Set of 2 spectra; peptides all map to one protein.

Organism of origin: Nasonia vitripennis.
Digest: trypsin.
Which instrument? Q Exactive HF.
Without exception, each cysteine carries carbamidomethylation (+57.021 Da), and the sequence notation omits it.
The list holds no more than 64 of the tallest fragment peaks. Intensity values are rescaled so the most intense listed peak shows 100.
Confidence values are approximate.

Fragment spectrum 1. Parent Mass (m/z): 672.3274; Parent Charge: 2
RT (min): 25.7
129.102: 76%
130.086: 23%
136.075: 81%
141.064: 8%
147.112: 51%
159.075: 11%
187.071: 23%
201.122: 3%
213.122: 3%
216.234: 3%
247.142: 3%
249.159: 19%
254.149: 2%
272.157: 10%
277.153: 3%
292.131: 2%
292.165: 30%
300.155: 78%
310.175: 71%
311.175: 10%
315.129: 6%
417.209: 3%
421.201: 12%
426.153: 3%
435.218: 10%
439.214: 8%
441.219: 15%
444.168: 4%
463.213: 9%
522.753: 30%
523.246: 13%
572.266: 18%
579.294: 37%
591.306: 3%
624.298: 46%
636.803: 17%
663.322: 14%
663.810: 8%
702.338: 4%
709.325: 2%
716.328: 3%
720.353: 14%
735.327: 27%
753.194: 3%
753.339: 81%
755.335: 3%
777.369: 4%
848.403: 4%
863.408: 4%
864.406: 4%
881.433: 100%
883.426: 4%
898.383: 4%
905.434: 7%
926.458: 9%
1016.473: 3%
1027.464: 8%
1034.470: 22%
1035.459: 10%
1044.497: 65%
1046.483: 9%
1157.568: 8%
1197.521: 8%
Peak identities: 147.112 = y(1), 310.175 = y(2), 439.214 = y(3), 624.298 = y(5), 753.339 = y(6), 881.433 = y(7), 441.219 = y(7)^2, 1044.497 = y(8), 522.753 = y(8)^2, 1157.568 = y(9), 579.294 = y(9)^2, 636.803 = y(10)^2, 187.071 = b(2), 300.155 = b(3), 463.213 = b(4), 591.306 = b(5), 720.353 = b(6), 777.369 = b(7), 905.434 = b(8), 1034.470 = b(9), 129.102 = y(1)-H2O, 130.086 = y(1)-NH3, 292.165 = y(2)-H2O, 421.201 = y(3)-H2O, 735.327 = y(6)-H2O, 864.406 = y(7)-NH3, 1027.464 = y(8)-NH3, 702.338 = b(6)-H2O, 1016.473 = b(9)-H2O, 159.075 = a(2), 272.157 = a(3), 663.322 = precursor-H2O^2, 663.810 = precursor-NH3^2, 249.159 = internal LY-CO, 277.153 = internal LY, 315.129 = internal EGQ, 444.168 = internal EGQE, 136.075 = imm(Y)
Suggested sequence: ADLYKEGQEYK
ID confidence: 0.99

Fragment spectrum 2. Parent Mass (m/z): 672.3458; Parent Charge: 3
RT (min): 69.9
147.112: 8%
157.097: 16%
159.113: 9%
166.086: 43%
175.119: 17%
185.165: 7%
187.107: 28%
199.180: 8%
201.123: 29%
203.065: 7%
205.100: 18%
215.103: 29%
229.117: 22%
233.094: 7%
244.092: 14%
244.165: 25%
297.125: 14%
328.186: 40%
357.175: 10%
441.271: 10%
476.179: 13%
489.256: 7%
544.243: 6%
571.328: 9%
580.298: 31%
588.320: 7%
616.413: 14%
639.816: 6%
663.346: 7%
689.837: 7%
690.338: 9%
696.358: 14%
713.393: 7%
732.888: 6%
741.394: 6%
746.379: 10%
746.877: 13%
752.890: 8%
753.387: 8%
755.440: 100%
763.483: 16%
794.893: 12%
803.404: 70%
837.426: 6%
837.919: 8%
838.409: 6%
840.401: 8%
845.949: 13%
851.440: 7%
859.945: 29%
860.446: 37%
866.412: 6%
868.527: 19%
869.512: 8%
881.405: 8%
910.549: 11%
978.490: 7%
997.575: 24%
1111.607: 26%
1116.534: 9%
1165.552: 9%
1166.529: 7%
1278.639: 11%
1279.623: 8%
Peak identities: 166.086 = y(1), 297.125 = y(2), 215.103 = b(2), 328.186 = b(3), 441.271 = b(4), 741.394 = b(6), 689.837 = b(11)^2, 746.379 = b(12)^2, 803.404 = b(13)^2, 859.945 = b(14)^2, 794.893 = b(13)-NH3^2, 851.440 = b(14)-NH3^2, 187.107 = a(2), 713.393 = a(6), 690.338 = b(11)^2 isotope, 746.877 = b(12)^2 isotope, 860.446 = b(14)^2 isotope
Suggested sequence: DVLIYHKQEHDLNIMF
ID confidence: 0.90
Apparently also in the isolation window: TMNELPELLQR (2+, m/z 672.35): 175.119 = y(1), 233.094 = b(2), 476.179 = b(4), 755.440 = y(6), 868.527 = y(7), 1111.607 = y(9)

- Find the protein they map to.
  Uncharacterized protein (100118565, A0A7M6UW47).

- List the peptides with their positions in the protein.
  ADLYKEGQEYK (56-66), DVLIYHKQEHDLNIMF (668-683).

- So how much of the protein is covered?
  The coverage comes to 27 of 683 residues, or 4%.